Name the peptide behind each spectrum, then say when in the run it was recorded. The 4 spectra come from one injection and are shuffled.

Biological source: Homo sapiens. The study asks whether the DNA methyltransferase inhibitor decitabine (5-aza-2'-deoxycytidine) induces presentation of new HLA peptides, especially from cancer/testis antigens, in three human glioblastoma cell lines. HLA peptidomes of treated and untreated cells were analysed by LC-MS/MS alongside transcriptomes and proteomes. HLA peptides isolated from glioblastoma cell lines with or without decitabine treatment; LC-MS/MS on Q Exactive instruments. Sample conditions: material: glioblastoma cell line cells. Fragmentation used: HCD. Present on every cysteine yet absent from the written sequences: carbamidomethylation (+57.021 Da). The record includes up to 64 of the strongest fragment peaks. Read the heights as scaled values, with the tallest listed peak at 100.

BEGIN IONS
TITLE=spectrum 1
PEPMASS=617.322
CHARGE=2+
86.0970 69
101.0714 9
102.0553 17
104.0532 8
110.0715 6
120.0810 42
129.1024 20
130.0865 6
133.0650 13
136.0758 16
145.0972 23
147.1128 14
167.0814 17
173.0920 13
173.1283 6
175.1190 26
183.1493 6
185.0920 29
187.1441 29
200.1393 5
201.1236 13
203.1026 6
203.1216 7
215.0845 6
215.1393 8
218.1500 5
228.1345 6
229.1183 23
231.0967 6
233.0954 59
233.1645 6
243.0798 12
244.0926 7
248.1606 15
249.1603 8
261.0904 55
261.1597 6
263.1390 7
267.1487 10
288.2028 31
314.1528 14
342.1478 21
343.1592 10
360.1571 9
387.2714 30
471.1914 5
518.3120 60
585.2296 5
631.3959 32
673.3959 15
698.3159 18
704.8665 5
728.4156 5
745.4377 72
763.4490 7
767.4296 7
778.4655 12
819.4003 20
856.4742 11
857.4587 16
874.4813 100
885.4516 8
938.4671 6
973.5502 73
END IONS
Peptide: EMVQ(deam)NLMVLR
Confidence in the match: firm, 99%
Annotated peaks: 86.10 immonium L/I, 102.06 a1, 104.05 immonium M, 175.12 y1, 200.14 int. NL-CO, 201.12 int. VQ(deam)-CO, 228.13 int. NL, 229.12 int. VQ(deam), 233.10 a2, 243.08 b2-H2O, 244.09 int. Q(deam)N, 261.09 b2, 288.20 y2, 342.15 b3-H2O, 343.16 int. VQ(deam)N, 360.16 b3, 387.27 y3, 471.19 b4-H2O, 518.31 y4, 585.23 b5-H2O, 631.40 y5, 698.32 b6-H2O, 728.42 y6-NH3, 745.44 y6, 857.46 y7-NH3, 874.48 y7, 973.55 y8
Elution time: 110.8 minutes

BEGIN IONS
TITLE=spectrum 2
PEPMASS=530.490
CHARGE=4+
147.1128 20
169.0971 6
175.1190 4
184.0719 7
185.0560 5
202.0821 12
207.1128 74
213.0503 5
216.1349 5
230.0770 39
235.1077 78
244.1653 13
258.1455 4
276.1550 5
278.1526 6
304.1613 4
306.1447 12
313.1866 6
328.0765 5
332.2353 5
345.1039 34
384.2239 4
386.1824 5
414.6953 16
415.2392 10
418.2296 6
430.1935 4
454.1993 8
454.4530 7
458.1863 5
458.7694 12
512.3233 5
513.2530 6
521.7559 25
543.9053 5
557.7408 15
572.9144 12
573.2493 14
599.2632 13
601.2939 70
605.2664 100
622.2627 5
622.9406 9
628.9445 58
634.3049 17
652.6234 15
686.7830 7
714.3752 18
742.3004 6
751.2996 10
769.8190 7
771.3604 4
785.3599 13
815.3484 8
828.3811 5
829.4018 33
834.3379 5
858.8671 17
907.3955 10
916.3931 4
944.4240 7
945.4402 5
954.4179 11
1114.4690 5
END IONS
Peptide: YAAPSKEEEGGGDGHSEAAEK
Confidence in the match: firm, 99%
Annotated peaks: 147.11 y1, 169.10 int. AP, 207.11 a2, 216.13 int. SK, 230.08 int. GGD, 235.11 b2, 258.15 y2-H2O, 276.16 y2, 278.15 a3, 306.14 b3, 313.19 int. PSK, 384.22 int. APSK, 386.18 y7++, 414.70 y8++, 418.23 y4, 430.19 b8-NH3++, 454.20 y18++++, 454.45 y18++++ isotope, 458.19 y14+++, 543.91 y16+++, 557.74 y12++, 572.91 y17+++, 573.25 y17+++ isotope, 601.29 b6-NH3, 605.27 y18+++, 622.26 y13++, 628.94 y19+++, 634.30 y6, 652.62 y20+++, 686.78 y14++, 742.30 y15-H2O++, 751.30 y15++, 771.36 y7, 815.35 y16++, 828.38 y8, 858.87 y17++, 907.40 y18++, 1114.47 y12
Elution time: 34.2 minutes

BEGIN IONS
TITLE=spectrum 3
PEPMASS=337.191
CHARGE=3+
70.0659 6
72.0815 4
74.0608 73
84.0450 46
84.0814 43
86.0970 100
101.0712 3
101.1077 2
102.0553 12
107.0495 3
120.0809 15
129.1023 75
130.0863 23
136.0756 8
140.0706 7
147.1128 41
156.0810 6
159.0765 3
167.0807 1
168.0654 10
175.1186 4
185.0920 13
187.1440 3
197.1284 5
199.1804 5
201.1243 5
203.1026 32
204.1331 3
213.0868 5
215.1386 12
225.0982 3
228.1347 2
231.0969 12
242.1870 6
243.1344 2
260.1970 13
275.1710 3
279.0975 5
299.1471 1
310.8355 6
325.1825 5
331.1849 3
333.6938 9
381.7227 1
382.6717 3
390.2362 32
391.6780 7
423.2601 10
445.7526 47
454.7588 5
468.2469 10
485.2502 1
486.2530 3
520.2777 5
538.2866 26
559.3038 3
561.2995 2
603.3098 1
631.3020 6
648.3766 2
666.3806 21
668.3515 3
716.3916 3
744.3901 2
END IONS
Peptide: TELKDYLK
Confidence in the match: firm, 99%
Annotated peaks: 74.06 y1++, 84.05 immonium E-H2O, 84.08 immonium K-NH3, 86.10 immonium L/I, 101.11 immonium K, 102.06 immonium E, 129.10 y1-H2O, 130.09 y1-NH3, 136.08 immonium Y, 147.11 y1, 203.10 a2, 213.09 b2-H2O, 215.14 int. EL-CO, 231.10 b2, 242.19 y2-H2O, 243.13 int. EL, 260.20 y2, 279.10 int. DY, 325.18 y5-NH3++, 331.18 parent-H2O+++, 333.69 y5++, 381.72 y6-NH3++, 390.24 y6++, 423.26 y3, 445.75 y7-H2O++, 454.76 y7++, 486.25 int. ELKD, 520.28 y4-H2O, 538.29 y4, 648.38 y5-H2O, 666.38 y5
Elution time: 74.3 minutes

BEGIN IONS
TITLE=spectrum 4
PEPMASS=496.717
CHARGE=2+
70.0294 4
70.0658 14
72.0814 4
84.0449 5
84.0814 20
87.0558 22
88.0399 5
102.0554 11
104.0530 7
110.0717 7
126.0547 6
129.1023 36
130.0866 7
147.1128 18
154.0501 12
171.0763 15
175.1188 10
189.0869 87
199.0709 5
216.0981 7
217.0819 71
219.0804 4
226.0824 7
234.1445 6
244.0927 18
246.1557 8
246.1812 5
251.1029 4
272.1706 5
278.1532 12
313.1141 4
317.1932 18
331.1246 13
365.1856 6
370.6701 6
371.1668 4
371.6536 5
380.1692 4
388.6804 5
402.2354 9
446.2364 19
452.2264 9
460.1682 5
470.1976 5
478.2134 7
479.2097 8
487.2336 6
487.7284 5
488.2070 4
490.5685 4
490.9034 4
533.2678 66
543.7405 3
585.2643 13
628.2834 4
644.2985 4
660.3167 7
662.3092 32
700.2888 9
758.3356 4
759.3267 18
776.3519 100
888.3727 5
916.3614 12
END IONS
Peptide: SENESEAAR
Confidence in the match: firm, 99%
Annotated peaks: 84.04 immonium E-H2O, 87.06 immonium N, 102.06 immonium E, 175.12 y1, 189.09 a2, 199.07 b2-H2O, 216.10 int. EN-CO, 217.08 b2, 226.08 int. EN-H2O, 244.09 int. EN, 246.16 y2, 313.11 b3-H2O, 317.19 y3, 331.12 b3, 380.17 y7-NH3++, 388.68 y7++, 446.24 y4, 460.17 b4, 488.21 parent-NH3++, 533.27 y5, 644.30 y6-H2O, 662.31 y6, 758.34 y7-H2O, 759.33 y7-NH3, 776.35 y7, 888.37 y8-NH3
Elution time: 18.8 minutes